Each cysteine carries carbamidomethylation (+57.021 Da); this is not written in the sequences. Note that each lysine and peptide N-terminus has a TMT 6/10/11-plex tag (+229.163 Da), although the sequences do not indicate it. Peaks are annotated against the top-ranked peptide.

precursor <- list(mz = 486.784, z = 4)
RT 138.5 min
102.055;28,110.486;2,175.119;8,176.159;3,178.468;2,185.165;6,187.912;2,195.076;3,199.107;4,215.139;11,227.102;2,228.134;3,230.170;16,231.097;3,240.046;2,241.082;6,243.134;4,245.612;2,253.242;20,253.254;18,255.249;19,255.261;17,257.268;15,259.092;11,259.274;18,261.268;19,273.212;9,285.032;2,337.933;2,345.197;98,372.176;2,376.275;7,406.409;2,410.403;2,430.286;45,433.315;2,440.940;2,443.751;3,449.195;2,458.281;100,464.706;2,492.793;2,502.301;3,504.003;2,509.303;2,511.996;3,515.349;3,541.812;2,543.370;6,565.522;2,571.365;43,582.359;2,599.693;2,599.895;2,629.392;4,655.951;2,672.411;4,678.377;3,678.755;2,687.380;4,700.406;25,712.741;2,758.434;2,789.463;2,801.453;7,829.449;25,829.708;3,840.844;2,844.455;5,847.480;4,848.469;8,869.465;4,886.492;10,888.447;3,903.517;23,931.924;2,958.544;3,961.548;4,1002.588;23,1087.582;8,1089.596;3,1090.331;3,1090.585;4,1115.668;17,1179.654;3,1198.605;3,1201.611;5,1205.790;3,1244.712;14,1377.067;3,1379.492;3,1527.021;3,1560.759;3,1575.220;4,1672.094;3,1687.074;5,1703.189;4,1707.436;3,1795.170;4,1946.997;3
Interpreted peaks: {"175.12": "y1 +R", "903.52": "y5", "1002.59": "y6 +V", "1115.67": "y7 +L", "1244.71": "y8 +E", "687.38": "y9 2+ +E", "345.20": "b1 +D", "458.28": "b2 +L", "571.37": "b3 +I", "700.41": "b4 +E", "829.45": "b5 +E", "515.35": "y2-NH3", "629.39": "y3-NH3", "758.43": "y4-NH3", "886.49": "y5-NH3", "443.75": "y5-NH3 2+", "492.79": "y6-H2O 2+", "678.38": "y9-H2O 2+", "430.29": "a2", "543.37": "a3", "672.41": "a4", "801.45": "a5", "215.14": "internal IE-CO", "228.13": "internal VQ", "231.10": "internal EE-CO", "241.08": "internal EE-H2O", "243.13": "internal IE", "259.09": "internal EE", "372.18": "internal IEE", "102.06": "immonium E", "230.17": "tag ion"}
Likeliest peptide: DLIEELVQENKR
Chance of being right: 0.99
Close rivals: none
PTMs: only the fixed ones | Formula: C79[13C]8H148N20[15N]2O27 | Theoretical neutral mass: 1943.1093 Da | Intensity explained: 64% | Protein match: Vitellogenin (MGAL_10B083961, A0A8B6F3S5) | Location: 1345-1356 | Measured neutral mass: 1943.107 Da | Stretches of unproven order: Q8-K11

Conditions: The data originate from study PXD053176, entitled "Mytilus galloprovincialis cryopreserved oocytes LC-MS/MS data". Sample source (organism): Mytilus galloprovincialis. The study tests how two cryoprotectants, dimethyl sulfoxide and ethylene glycol, affect Mediterranean mussel oocytes, either alone with flash freezing or followed by monitored slow freezing, against seawater controls. Oocytes from four females were split into five treatments. The 20 samples were TMT-labelled and pooled, so each run holds a mix of conditions. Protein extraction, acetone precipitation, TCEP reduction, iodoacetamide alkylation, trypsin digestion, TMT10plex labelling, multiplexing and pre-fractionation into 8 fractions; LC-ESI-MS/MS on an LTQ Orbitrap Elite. Sample conditions: material: oocytes; multiplexed conditions: seawater control, DMSO 1.5 M, ethylene glycol 1.5 M, each cryoprotectant with flash freezing or monitored slow freezing; fraction: 4. The protease used was trypsin. Measured on LTQ Orbitrap Elite.